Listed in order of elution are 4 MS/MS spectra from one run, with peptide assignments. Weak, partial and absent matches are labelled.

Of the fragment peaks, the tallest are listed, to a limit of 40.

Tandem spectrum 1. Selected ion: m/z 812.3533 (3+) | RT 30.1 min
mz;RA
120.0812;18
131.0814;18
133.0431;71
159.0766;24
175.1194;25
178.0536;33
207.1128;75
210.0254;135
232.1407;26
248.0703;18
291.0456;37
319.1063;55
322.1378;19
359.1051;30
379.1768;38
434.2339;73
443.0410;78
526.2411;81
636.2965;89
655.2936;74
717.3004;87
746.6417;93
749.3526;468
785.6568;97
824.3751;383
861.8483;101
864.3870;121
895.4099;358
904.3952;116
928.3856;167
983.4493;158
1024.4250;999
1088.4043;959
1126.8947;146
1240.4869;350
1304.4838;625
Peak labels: 175.1194 y1 +R, 434.2339 y4 +AST, 636.2965 y6 +SD, 824.3751 y8 +ST, 895.4099 y9 +A, 904.3952 y17 2+, 983.4493 y19 2+ +GT, 322.1378 b3 +SFS, 207.1128 a2, 120.0812 imm F
Plausible peptides:
* SFSM[+15.9949]GTPREESNAEASTSDASTR at M+1 0.90
Monoisotopic mass: 2433.0350 Da | From protein: ethanolamine-phosphate cytidylyltransferase (ECT, Q84JV7) | Order taken from the database: S1-S3, G5-T6, P7-E14, S16-T17, S18-D19, A20-T22

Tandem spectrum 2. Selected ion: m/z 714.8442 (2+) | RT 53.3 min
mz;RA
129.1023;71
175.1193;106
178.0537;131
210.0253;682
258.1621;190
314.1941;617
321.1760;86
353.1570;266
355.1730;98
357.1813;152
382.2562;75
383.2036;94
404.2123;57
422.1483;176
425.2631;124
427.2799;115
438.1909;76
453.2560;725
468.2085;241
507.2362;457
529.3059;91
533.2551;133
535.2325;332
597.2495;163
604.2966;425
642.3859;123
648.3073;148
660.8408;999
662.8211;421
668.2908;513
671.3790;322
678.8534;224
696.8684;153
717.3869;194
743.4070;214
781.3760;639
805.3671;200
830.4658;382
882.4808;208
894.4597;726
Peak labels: 321.1760 y3 +SSK, 468.2085 y4 +M[+15.9949], 597.2495 y5 +E, 668.2908 y6 +A, 781.3760 y7 +L, 894.4597 y8 +L, 422.1483 b4, 535.2325 b5 +L, 648.3073 b6 +L, 129.1023 y1-H2O, 404.2123 y4-CH4SO, 533.2551 y5-CH4SO, 604.2966 y6-CH4SO, 830.4658 y8-CH4SO, 507.2362 a5
Plausible peptides:
* GRGC[+47.9847]LLLAEM[+15.9949]SSK 0.85
* other 0.15
Monoisotopic mass: 1427.6749 Da | From protein: Uridine 5'-monophosphate synthase (CHLRE_01g048950v5, A0A2K3E7W9) | Order taken from the database: G1-C4, S11-K13

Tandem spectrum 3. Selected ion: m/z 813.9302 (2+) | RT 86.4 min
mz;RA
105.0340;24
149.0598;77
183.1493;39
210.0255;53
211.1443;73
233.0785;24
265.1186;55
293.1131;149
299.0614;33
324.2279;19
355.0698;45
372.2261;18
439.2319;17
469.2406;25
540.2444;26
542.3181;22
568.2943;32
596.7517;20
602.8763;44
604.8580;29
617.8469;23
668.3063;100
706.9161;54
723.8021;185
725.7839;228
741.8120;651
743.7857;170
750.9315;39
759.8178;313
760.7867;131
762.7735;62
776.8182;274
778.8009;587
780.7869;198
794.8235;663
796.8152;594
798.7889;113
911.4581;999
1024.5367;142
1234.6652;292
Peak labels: 372.2261 y4, 911.4581 y9, 1024.5367 y10 +L, 1234.6652 y12 +PI, 617.8469 y12 2+, 293.1131 b2 +YE, 469.2406 y5-H2O, 265.1186 a2, 324.2279 int PIL, 540.2444 int PAQQD
Plausible peptides:
* YEVPILPAQQDGAPK at M+1 0.65
* other 0.35

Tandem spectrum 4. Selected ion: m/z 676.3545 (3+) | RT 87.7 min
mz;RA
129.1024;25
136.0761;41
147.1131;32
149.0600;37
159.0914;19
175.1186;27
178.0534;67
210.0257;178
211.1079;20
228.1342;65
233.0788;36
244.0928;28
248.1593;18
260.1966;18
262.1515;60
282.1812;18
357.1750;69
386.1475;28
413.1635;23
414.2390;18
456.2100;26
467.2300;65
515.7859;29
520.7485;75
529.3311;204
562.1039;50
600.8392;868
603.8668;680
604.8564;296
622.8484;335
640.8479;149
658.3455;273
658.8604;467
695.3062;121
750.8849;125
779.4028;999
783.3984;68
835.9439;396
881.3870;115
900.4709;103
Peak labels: 175.1186 y1 +R, 262.1515 y2 +S, 515.7859 y9 2+, 600.8392 y11 2+ +GI, 658.3455 y12 2+ +N[+0.9840], 750.8849 y14 2+ +GQ, 779.4028 y15 2+ +G, 835.9439 y16 2+ +L, 900.4709 y17 2+ +E, 228.1342 b2 +LN, 357.1750 b3 +E, 211.1079 b2-NH3, 244.0928 int NE
Plausible peptides:
* LNELGGQN[+0.9840]GIGRVDLVESR 0.99
Monoisotopic mass: 2026.0443 Da | From protein: argininosuccinate synthase (CHLRE_09g416050v5, A8J506) | Order taken from the database: L1-N2, G6-Q7, G9-I10, G11-E17

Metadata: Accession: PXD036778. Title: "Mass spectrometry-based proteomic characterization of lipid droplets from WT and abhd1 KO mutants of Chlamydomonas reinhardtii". The sample material stems from Chlamydomonas reinhardtii. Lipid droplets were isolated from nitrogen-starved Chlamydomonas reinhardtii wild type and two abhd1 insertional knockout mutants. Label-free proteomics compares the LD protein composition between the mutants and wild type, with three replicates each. Sample details: material: isolated lipid droplets; treatment: nitrogen starvation; genotype: abhd1-2 knockout. Digestion protease: trypsin. Measured on Q Exactive HF.